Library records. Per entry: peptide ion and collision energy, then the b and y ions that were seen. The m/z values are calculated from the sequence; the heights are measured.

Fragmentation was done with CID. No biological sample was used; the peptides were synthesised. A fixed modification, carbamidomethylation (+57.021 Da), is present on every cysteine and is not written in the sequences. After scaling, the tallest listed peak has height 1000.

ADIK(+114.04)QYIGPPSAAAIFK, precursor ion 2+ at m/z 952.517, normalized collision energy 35
  294.181/50 y2
  300.155/10 b3
  407.265/40 y3
  478.302/70 y4
  502.264/20 b8 2+
  542.293/140 b4
  549.340/80 y5
  599.317/20 b10 2+
  620.377/70 y6
  670.352/170 b5
  681.874/10 y13 2+
  707.409/30 y7
  749.388/20 b14 2+
  802.943/220 y14 2+
  804.461/70 y8
  805.930/30 b15 2+
  833.415/290 b6
  859.485/260 y15 2+
  879.465/20 b16 2+
  901.514/1000 y9
  916.999/30 y16 2+
  958.536/570 y10
  1003.521/460 b8
  1071.620/550 y11
  1100.573/20 b9
  1234.683/410 y12
  1284.658/20 b11
  1355.695/40 b12
  1362.742/200 y13
  1426.733/50 b13
  1497.770/60 b14
  1610.854/140 b15
  1757.922/30 b16

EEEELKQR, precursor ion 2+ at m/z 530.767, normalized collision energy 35
  175.119/238 y1
  259.092/333 b2
  272.682/127 y4 2+
  303.178/793 y2
  337.203/143 y5 2+
  388.135/127 b3
  401.725/1000 y6 2+
  431.272/778 y3
  443.711/111 b7 2+
  466.246/714 y7 2+
  517.178/238 b4
  544.357/889 y4
  630.262/190 b5
  673.399/524 y5
  758.357/79 b6
  802.442/444 y6
  886.415/143 b7
  931.484/63 y7

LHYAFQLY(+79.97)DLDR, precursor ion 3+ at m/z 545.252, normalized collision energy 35
  175.119/60 y1
  243.129/20 b4 2+
  251.150/10 b2
  259.632/10 y4 2+
  290.146/100 y2
  316.663/40 b5 2+
  381.147/420 y5 2+
  403.230/90 y3
  414.214/140 b3
  437.689/1000 y6 2+
  485.251/60 b4
  501.718/210 y7 2+
  518.257/370 y4
  558.749/170 b8 2+
  575.252/50 y8 2+
  610.771/20 y9 2+
  616.263/120 b9 2+
  632.319/270 b5
  672.805/40 b10 2+
  692.303/60 y10 2+
  730.318/80 b11 2+
  760.378/440 b6
  761.287/900 y5
  873.462/60 b7
  874.371/370 y6
  1231.518/20 b9

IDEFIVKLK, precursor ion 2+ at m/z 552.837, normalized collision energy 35
  229.118/250 b2
  244.184/30 y4 2+
  260.197/150 y2
  358.161/170 b3
  374.260/350 y6 2+
  388.292/220 y3
  423.242/60 b7 2+
  438.781/590 y7 2+
  479.784/70 b8 2+
  487.360/940 y4
  496.295/900 y8 2+
  505.229/1000 b4
  600.444/500 y5
  618.313/180 b5
  717.382/90 b6
  747.513/430 y6
  845.477/390 b7
  876.555/430 y7
  958.561/190 b8
  991.582/200 y8

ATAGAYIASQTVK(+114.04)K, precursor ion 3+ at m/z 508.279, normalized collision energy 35
  173.092/80 b2
  359.216/10 y5 2+
  372.188/10 b5
  389.251/40 y2
  402.732/40 y6 2+
  438.251/40 y7 2+
  488.319/90 y3
  494.793/20 y8 2+
  576.325/70 y9 2+
  589.367/60 y4
  611.843/30 y10 2+
  640.354/200 y11 2+
  648.335/10 b7
  675.872/1000 y12 2+
  688.862/10 b13 2+
  717.425/30 y5
  719.372/10 b8
  726.396/70 y13 2+
  804.457/20 y6
  875.495/10 y7